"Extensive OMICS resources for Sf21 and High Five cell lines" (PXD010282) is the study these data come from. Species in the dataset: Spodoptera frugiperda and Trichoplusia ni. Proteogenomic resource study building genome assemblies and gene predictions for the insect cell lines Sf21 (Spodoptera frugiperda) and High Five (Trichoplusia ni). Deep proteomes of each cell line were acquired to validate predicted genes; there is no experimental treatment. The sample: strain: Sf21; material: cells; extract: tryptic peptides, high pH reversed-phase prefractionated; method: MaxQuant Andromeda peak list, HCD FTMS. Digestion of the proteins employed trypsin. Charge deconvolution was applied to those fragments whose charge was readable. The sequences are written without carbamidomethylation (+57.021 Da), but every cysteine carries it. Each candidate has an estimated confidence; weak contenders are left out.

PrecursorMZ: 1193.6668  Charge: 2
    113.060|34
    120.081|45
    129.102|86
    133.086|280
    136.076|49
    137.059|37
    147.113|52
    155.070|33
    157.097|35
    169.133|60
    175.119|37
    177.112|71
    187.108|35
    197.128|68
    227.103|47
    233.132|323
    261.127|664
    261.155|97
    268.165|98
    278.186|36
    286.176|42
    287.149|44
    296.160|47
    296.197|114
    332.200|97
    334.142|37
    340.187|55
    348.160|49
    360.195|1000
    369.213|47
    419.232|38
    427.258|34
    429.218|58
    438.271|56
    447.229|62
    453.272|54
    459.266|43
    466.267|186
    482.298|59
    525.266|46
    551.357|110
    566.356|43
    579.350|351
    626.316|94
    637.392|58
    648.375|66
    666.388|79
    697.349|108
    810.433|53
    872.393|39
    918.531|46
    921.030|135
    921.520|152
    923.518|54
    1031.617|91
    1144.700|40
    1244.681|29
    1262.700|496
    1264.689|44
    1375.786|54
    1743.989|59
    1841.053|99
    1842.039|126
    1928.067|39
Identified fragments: {"147.113": "y1 +K", "261.155": "y2 +N", "525.266": "y4 +YT", "626.316": "y5 +T", "697.349": "y6 +A", "810.433": "y7 +L", "923.518": "y8 +L", "1262.700": "y11 +PEL", "1375.786": "y12 +I", "1743.989": "y16", "1841.053": "y17 +P", "921.030": "y17++", "1928.067": "y18 +S", "261.127": "b2 +M(+15.99)L", "360.195": "b3 +V", "459.266": "b4 +V", "129.102": "y1-H2O", "1244.681": "y11-H2O", "197.128": "b2-CH4SO", "296.197": "b3-CH4SO", "482.298": "b5-CH4SO", "579.350": "b6-CH4SO", "233.132": "a2", "332.200": "a3", "187.108": "internal-VS", "227.103": "internal-PE", "268.165": "internal-VVS-H2O", "286.176": "internal-VVS", "296.160": "internal-PPT", "340.187": "internal-IPE", "369.213": "internal-PTGL", "453.272": "internal-LIPE", "466.267": "internal-PPTGL", "566.356": "internal-PELLL", "637.392": "internal-PELLLA", "136.076": "imm(Y)"}
Proposed peptide: M(+15.99)LVVSPPTGLIPELLLATYTNK
P(correct): 99%
Precursor error: -1.6 ppm; Explained intensity: 73%; Backbone bonds with an ion: 14 of 21; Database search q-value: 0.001; Cleavage: one end was not made by the enzyme